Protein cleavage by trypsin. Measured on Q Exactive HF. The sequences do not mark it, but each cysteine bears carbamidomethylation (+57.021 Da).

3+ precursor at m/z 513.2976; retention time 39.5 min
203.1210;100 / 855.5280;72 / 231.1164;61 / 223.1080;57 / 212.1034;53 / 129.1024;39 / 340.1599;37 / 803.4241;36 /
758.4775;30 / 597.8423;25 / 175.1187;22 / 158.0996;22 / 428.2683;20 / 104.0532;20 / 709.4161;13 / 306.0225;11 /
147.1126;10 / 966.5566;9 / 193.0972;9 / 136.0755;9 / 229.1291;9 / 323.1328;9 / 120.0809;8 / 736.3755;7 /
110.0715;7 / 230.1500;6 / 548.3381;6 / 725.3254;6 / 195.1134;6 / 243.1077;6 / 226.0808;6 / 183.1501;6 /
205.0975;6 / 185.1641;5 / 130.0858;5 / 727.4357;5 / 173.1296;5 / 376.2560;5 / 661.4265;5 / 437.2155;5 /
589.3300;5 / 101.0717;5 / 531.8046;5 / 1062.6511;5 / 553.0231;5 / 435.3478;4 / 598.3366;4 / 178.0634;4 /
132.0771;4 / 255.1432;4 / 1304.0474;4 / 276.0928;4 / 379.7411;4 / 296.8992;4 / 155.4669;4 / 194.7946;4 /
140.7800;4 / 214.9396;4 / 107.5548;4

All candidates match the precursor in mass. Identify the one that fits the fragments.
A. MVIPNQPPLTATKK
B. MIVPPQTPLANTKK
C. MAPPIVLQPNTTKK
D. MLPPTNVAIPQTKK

Candidate A.

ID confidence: 0.99
Fragment annotation: [(147.1126, "y_1"), (376.2560, "y_3"), (548.3381, "y_5"), (661.4265, "y_6"), (758.4775, "y_7"), (379.7411, "y_7++"), (855.5280, "y_8"), (428.2683, "y_8++"), (597.8423, "y_11++"), (231.1164, "b_2"), (129.1024, "y_1-H2O"), (130.0858, "y_1-NH3"), (966.5566, "y_9-NH3"), (589.3300, "y_11-NH3++"), (203.1210, "a_2"), (195.1134, "PP internal"), (212.1034, "PN internal"), (230.1500, "TK internal"), (243.1077, "NQ internal"), (340.1599, "PNQ internal"), (437.2155, "PNQP internal"), (101.0717, "imm(Q)"), (104.0532, "imm(M)")]